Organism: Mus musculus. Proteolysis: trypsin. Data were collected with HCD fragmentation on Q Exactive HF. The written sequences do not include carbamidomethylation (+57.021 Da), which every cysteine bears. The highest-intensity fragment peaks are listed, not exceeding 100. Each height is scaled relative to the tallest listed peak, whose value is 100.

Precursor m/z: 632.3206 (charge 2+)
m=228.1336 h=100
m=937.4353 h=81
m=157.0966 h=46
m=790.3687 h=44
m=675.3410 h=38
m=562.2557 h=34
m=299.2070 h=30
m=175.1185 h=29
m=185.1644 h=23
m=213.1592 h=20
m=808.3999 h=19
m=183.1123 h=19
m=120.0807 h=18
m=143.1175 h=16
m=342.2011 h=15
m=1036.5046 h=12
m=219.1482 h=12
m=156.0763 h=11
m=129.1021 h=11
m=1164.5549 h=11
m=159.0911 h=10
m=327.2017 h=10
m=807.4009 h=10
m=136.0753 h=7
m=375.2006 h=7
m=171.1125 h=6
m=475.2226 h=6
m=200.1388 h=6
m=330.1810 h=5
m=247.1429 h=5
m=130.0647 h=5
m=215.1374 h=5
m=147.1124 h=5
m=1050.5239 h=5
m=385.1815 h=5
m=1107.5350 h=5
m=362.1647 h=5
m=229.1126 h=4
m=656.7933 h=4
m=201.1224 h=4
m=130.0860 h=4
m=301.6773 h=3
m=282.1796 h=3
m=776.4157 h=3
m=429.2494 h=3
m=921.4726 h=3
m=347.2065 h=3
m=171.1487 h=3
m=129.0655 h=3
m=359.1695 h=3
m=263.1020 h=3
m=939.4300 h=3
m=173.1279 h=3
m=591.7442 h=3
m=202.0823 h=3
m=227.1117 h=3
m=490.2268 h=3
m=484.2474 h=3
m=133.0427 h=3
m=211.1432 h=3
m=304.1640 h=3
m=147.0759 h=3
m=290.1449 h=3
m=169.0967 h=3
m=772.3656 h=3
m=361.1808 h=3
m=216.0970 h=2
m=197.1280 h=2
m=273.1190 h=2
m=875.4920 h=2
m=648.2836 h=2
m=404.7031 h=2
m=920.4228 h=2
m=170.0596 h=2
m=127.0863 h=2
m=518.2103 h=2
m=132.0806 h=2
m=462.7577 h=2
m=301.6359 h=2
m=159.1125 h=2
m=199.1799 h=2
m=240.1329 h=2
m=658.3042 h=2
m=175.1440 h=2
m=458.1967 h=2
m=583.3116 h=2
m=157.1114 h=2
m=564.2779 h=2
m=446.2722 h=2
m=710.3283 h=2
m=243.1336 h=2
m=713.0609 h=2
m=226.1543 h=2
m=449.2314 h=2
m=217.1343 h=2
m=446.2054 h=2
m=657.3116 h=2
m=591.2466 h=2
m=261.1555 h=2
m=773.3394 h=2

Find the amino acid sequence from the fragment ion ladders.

The precursor m/z of 632.3206 at charge 2+ translates to a neutral mass of 1262.627 Da.

Stepping through the y ions from the C-terminus, beginning from water plus a proton (19.018):
y1 175.1185: +156.1007 = R
y2 290.1449: +115.0264 = D
y3 361.1808: +71.0359 = A
y4 475.2226: +114.0418 = N
y5 562.2557: +87.0331 = S
y6 675.3410: +113.0853 = L/I
y7 790.3687: +115.0277 = D
y8 937.4353: +147.0666 = F
y9 1036.5046: +99.0693 = V
y10 1107.5350: +71.0304 = A
y11 1164.5549: +57.0199 = G
What is left from the last y ion to MH+: 99.08 = V

b ladder, starting at 1.007 for a proton, read from the N-terminus:
b ion 157.0966: +156.0893 = maybe R, or G + V; order not shown
b ion 228.1336: +71.0370 = A
b ion 327.2017: +99.0681 = V

Matched to VGAVFDISNADR, 1262.626 Da calc. The ladders do not distinguish L from I.

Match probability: 99%
Explained peaks: {"imm(F)": 120.0807, "internal GA": 129.0655, "a2": 129.1021, "internal AV-CO": 143.1175, "b2": 157.0966, "internal AV": 171.1125, "internal IS-CO": 173.1279, "y1": 175.1185, "internal IS-H2O": 183.1123, "a3": 200.1388, "internal IS": 201.1224, "internal SN": 202.0823, "internal VF-CO": 219.1482, "b3": 228.1336, "internal VF": 247.1429, "internal FD": 263.1020, "y2-NH3": 273.1190, "y2": 290.1449, "a4": 299.2070, "b4": 327.2017, "y3": 361.1808, "internal GAVF": 375.2006, "y4-NH3": 458.1967, "y4": 475.2226, "y5": 562.2557, "y6": 675.3410, "y7-NH3": 773.3394, "y7": 790.3687, "y8": 937.4353, "y9": 1036.5046, "y10": 1107.5350, "y11": 1164.5549}